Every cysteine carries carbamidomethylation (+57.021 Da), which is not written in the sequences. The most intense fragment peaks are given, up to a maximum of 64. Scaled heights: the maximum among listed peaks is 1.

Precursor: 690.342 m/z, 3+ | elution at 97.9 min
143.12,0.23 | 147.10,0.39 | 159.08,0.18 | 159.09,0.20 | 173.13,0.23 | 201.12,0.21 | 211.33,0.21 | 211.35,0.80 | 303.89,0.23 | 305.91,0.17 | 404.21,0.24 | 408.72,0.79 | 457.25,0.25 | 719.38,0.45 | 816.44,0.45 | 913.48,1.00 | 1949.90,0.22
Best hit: SLLDGYYWSAPPPYLGNR
Match probability: 0.60
Neutral mass: 2068.004 Da
Labelled peaks: 913.48 -> y8, 408.72 -> y7²⁺, 719.38 -> y6, 816.44 -> y7, 457.25 -> y8²⁺, 173.13 -> a2, 201.12 -> b2, 159.09 -> imm W, 159.08 -> int SA

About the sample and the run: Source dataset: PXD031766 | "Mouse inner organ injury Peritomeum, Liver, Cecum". Sample species: Mus musculus. NHS-EZ-LINK biotin-labeled matrix pulled down with streptavidin; FASP digestion with Lys-C and trypsin; nano-LC C18 (HSS T3, 105 min gradient) on Q Exactive HF, data-dependent top 10, label-free quantification. Sample conditions: strain: C57BL/6J; genotype: wild type; material: peritoneum; site: distant wound; treatment: surface matrix labeling with NHS-biotin and distant injury; time: 24 hours post injury; extract: streptavidin pulldown of biotin-labeled matrix. Proteins were subjected to digestion with trypsin. The spectra come from Q Exactive HF, and fragmentation was by HCD.